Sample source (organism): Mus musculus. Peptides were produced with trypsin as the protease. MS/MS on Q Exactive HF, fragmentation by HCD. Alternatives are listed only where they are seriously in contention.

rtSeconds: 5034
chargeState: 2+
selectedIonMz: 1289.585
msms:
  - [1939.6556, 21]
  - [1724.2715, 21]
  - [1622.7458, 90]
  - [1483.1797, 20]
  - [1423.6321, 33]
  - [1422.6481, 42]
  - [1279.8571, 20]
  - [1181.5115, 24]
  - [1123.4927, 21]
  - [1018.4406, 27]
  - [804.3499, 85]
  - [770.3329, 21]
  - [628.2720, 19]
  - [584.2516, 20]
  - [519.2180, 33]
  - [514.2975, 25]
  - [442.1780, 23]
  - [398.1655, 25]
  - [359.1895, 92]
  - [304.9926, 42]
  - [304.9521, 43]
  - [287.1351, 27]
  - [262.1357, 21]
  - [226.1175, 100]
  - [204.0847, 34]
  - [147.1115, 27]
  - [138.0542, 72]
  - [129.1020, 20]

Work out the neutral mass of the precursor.
Result 2577.155 Da; calc: (m/z − 1.00728) × 2.

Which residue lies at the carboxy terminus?
Lysine, i.e. K.

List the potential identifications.
DGPQWTDGVTVLQYVDGDLC(+57.02)PDK
Assignment confidence: secure, 99%
Close rivals: none

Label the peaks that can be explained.
147.1115 [y1 +K]; 262.1357 [y2 +D]; 359.1895 [y3 +P]; 519.2180 [y4 +C(+57.02)]; 804.3499 [y7 +GDL]; 1018.4406 [y9 +VD]; 1181.5115 [y10 +Y]; 1422.6481 [y12 +LQ]; 1622.7458 [y14 +TV]; 398.1655 [b4]; 129.1020 [y1-H2O]; 226.1175 [PQ internal]

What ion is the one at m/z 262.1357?
For m/z 262.1357, the assignment is y2: the last 2 residues (DK), charge 1+.

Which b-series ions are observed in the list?
b4.

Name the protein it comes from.
Cation-independent mannose-6-phosphate receptor (Igf2r, Q07113), residues 1435 to 1457.